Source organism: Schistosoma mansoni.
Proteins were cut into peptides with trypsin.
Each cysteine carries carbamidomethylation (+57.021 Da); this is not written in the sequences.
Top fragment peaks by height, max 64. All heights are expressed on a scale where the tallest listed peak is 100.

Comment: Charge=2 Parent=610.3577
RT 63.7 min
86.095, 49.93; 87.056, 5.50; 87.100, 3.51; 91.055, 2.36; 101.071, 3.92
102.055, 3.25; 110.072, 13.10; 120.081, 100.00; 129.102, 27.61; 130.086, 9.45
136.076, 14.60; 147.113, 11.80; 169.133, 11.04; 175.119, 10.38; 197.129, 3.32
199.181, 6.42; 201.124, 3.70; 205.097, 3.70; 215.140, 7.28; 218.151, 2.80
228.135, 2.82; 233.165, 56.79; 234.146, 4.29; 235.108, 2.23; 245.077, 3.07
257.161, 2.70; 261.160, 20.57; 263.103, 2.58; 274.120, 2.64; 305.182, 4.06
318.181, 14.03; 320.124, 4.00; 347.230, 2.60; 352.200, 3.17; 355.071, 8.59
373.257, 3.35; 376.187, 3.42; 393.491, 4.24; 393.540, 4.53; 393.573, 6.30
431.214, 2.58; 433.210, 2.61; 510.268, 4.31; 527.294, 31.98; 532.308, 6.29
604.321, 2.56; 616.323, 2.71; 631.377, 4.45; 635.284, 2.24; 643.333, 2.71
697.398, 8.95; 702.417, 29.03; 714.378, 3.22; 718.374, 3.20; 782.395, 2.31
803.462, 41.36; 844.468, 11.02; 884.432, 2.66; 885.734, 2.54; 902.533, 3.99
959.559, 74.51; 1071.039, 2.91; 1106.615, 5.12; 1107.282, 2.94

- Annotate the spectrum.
  y1 +K = 147.113; y2 +S = 234.146; y3 +A = 305.182; y5 +NL = 532.308; y6 +V = 631.377; y7 +A = 702.417; y9 +SL = 902.533; y10 +G = 959.559; y11 +F = 1106.615; b2 +LF = 261.160; b3 +G = 318.181; y1-H2O = 129.102; y1-NH3 = 130.086; a2 = 233.165; internal SL = 201.124; internal FG = 205.097; internal NL = 228.135; immonium L/I = 86.095; immonium N = 87.056; immonium F = 120.081

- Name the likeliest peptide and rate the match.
  LFGSLAVNLASK (high, 99%)